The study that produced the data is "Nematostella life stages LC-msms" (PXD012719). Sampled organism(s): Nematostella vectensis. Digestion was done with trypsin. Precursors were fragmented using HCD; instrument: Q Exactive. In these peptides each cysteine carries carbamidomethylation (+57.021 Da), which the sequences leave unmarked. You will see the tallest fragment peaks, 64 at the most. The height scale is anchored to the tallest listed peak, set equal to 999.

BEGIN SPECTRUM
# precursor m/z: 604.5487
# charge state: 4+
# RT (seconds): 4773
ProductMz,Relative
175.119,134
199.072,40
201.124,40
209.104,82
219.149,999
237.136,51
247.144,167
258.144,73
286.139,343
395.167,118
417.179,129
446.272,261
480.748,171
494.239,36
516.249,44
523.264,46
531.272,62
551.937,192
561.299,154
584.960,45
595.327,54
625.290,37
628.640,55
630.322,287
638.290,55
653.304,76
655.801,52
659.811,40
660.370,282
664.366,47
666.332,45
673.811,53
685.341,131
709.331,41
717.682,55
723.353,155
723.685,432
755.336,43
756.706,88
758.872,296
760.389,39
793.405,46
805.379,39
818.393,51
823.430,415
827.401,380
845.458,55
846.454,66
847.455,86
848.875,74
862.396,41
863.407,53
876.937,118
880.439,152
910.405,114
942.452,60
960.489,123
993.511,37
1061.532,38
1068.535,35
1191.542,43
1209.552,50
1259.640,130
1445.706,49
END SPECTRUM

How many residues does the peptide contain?
A total of 22 residues.

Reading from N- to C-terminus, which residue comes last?
Arginine (R)

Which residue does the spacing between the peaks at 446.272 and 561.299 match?
A residue mass of 115.027, that of aspartate (D), matches the observed gap of 115.027.

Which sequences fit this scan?
FVDGLMVHAGEPTTHYVDTAVR (99%)

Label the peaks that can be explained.
* 175.12 = y_1+
* 209.10 = int. HA
* 219.15 = a_2+
* 237.14 = int. VH
* 247.14 = b_2+
* 286.14 = int. DGL
* 395.17 = int. HAGE
* 417.18 = int. DGLM
* 446.27 = y_4+
* 480.75 = y_8++
* 531.27 = y_9++
* 551.94 = y_15+++
* 561.30 = y_5+
* 584.96 = y_16+++
* 628.64 = y_17+++
* 630.32 = y_11++
* 660.37 = y_6+
* 666.33 = y_18+++
* 685.34 = y_19+++
* 723.35 = y_13++
* 723.69 = y_20+++
* 756.71 = y_21+++
* 758.87 = y_14++
* 818.39 = y_15-H2O++
* 823.43 = y_7+
* 827.40 = y_15++
* 876.94 = y_16++
* 942.45 = y_17++
* 960.49 = y_8+
* 1061.53 = y_9+
* 1259.64 = y_11+
* 1445.71 = y_13+

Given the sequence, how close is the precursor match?
theoretical_mz=604.5495; error=-1.3 ppm.